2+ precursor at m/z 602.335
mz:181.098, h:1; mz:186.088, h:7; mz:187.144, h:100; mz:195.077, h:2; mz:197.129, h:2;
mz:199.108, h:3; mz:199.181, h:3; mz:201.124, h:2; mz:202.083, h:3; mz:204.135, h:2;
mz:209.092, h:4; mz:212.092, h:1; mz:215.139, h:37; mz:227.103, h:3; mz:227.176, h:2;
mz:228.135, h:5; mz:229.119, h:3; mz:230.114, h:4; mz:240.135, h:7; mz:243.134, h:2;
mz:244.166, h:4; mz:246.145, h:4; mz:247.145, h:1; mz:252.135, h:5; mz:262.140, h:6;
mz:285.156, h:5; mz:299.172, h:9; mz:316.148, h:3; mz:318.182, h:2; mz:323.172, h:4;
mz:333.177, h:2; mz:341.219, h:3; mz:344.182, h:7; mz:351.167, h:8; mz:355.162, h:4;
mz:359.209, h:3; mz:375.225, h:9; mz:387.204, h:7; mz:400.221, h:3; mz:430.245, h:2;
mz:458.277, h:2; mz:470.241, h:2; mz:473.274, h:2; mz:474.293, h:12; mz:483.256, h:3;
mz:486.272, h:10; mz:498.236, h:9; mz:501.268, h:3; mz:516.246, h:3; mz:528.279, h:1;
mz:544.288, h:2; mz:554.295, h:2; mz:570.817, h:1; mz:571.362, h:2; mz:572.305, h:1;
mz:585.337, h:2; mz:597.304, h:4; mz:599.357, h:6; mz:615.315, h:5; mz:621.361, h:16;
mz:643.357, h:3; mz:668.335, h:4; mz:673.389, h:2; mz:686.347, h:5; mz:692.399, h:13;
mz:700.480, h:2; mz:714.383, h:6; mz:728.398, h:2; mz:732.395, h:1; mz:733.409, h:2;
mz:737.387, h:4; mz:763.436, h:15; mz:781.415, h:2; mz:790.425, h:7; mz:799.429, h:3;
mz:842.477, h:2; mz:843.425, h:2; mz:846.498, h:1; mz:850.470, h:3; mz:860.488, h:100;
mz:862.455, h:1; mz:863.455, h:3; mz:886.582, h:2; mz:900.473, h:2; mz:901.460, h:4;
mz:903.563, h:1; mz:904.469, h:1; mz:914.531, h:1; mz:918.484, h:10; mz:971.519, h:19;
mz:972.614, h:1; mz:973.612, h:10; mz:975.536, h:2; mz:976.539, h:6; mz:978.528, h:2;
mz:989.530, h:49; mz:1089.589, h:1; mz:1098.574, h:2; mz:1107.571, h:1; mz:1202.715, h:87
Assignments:
y2 +DK: 262.140
y3 +L: 375.225
y4 +V: 474.293
y5 +F: 621.361
y6 +A: 692.399
y7 +A: 763.436
y8 +P: 860.488
y9 +E: 989.530
b2 +TI: 215.139
b3 +E: 344.182
y8-H2O: 842.477
y9-H2O: 971.519
b2-H2O: 197.129
a2: 187.144
internal-EP-CO: 199.108
internal-LD-CO: 201.124
internal-EP-H2O: 209.092
internal-EP: 227.103
internal-LD: 229.119
internal-PAA: 240.135
internal-IE: 243.134
internal-FV: 247.145
internal-AFV: 318.182
internal-PAAF: 387.204
internal-PAAFV: 486.272
internal-PAAFVL: 599.357
Call: TIEPAAFVLDK (99%)
Molecular formula: C56H90N12O17 | Share of listed intensity explained: 58% | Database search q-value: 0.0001 | Neutral mass: 1202.655 Da

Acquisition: Species: Saccharomyces cerevisiae. Experimental condition: material: affinity pull-down eluate. Digest: trypsin. The instrument was Orbitrap Fusion Lumos. Fragment m/z values are singly charged equivalents where a charge could be assigned, and as recorded otherwise.